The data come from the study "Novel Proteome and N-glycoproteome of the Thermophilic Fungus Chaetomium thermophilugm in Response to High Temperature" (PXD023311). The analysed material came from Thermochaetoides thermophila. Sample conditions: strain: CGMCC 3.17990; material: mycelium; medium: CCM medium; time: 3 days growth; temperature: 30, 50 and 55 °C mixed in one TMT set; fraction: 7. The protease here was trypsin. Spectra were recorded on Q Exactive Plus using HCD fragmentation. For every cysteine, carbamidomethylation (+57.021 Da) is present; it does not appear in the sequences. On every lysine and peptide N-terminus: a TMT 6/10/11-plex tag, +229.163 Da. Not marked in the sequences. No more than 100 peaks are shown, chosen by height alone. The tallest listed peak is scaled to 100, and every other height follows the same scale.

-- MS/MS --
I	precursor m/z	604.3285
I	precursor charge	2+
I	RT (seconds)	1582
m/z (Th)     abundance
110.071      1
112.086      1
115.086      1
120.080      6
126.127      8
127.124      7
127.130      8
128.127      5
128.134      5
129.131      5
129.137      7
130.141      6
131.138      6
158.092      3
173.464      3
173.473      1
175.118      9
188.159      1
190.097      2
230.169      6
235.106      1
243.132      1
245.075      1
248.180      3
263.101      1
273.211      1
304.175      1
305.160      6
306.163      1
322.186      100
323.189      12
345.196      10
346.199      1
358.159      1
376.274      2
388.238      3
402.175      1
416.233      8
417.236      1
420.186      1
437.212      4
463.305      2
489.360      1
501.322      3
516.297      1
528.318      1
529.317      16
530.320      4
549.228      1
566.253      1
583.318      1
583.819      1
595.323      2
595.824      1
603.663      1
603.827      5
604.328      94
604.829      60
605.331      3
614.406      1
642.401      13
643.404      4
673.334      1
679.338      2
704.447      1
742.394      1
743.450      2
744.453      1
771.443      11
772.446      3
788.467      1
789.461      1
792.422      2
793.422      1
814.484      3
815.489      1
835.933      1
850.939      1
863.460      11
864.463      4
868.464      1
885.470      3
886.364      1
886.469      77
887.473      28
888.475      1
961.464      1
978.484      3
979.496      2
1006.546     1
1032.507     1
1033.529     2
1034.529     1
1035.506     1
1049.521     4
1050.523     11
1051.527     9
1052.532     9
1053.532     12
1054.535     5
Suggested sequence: DALLEDFR
Conf.: 99%
Chemical formula: C51[13C]4H87N12[15N]O17 | Theoretical neutral mass: 1206.6447 Da | Cleavages seen: 7 of 7 | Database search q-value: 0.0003
Explained peaks: 175.118 (y1 +R), 322.186 (y2 +F), 437.212 (y3 +D), 566.253 (y4 +E), 679.338 (y5 +L), 792.422 (y6 +L), 863.460 (y7 +A), 345.196 (b1 +D), 416.233 (b2 +A), 529.317 (b3 +L), 642.401 (b4 +L), 771.443 (b5 +E), 886.469 (b6 +D), 1033.529 (b7 +F), 158.092 (y1-NH3), 304.175 (y2-H2O), 305.160 (y2-NH3), 420.186 (y3-NH3), 549.228 (y4-NH3), 868.464 (b6-H2O), 388.238 (a2), 501.322 (a3), 614.406 (a4), 743.450 (a5), 595.323 (parent-H2O++), 604.328 (parent++), 235.106 (DF-CO internal), 243.132 (LE internal), 245.075 (ED internal), 263.101 (DF internal), 358.159 (LED internal), 112.086 (immonium R-NH3), 120.080 (immonium F), 230.169 (intact tag), 126.127 (reporter ion), 127.124 (reporter ion), 127.130 (reporter ion), 128.127 (reporter ion), 128.134 (reporter ion), 129.131 (reporter ion), 129.137 (reporter ion), 130.141 (reporter ion), 131.138 (reporter ion), 306.163 (y2-NH3 M+1), 323.189 (y2 M+1), 346.199 (b1 M+1), 417.236 (b2 M+1), 530.320 (b3 M+1), 595.824 (parent-H2O++ M+1), 604.829 (parent++ M+1), 605.331 (parent++ M+2), 643.404 (b4 M+1), 744.453 (a5 M+1), 772.446 (b5 M+1), 793.422 (y6 M+1), 864.463 (y7 M+1), 887.473 (b6 M+1), 888.475 (b6 M+2), 1034.529 (b7 M+1)